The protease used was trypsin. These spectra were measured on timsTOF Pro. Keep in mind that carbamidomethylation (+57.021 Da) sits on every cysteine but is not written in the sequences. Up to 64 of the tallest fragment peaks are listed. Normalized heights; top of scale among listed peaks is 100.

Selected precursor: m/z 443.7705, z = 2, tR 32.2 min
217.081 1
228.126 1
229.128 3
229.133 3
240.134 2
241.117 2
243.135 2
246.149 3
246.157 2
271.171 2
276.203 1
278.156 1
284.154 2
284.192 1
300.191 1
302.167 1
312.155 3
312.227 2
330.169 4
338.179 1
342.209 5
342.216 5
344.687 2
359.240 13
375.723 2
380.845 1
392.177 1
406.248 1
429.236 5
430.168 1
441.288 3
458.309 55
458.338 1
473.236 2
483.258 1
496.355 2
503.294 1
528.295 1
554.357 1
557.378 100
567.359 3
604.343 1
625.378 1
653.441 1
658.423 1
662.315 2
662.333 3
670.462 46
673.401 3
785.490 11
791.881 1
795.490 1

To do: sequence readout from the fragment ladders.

Precursor: m/z 443.7705; charge: 2+; neutral mass: 885.526 Da.

y series, read from the C-terminus, starting from water plus a proton (19.018):
y2 246.157: +227.139 = perhaps A + R, or L/I + N, or Q + V (order unknown)
y3 359.240: +113.083 = L/I
y4 458.309: +99.069 = V
y5 557.378: +99.069 = V
y6 670.462: +113.084 = L/I
y7 785.490: +115.028 = D
From the last y ion up to MH+: 101.04 = T

Take a proton (1.007) as the start and read the b series from the N-terminus:
b2 217.081: +216.074 = perhaps D + T, or E + S (order unknown)
b3 330.169: +113.088 = L/I
b4 429.236: +99.067 = V

These steps get as far as TDLVVL[227.139], leaving the gaps open. Read L as L or I.

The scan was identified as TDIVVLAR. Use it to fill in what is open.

227.139 Da is AR, whose residues add up to 227.138.
Total: 885.528 Da calculated, 885.526 Da from the precursor.

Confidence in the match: high, 99%
Marked peaks:
mz,ion
217.081,b2
229.128,y2-NH3
246.157,y2
312.155,b3-H2O
312.227,internal-IVV
330.169,b3
342.216,y3-NH3
359.240,y3
429.236,b4
458.309,y4
557.378,y5
653.441,y6-NH3
670.462,y6
785.490,y7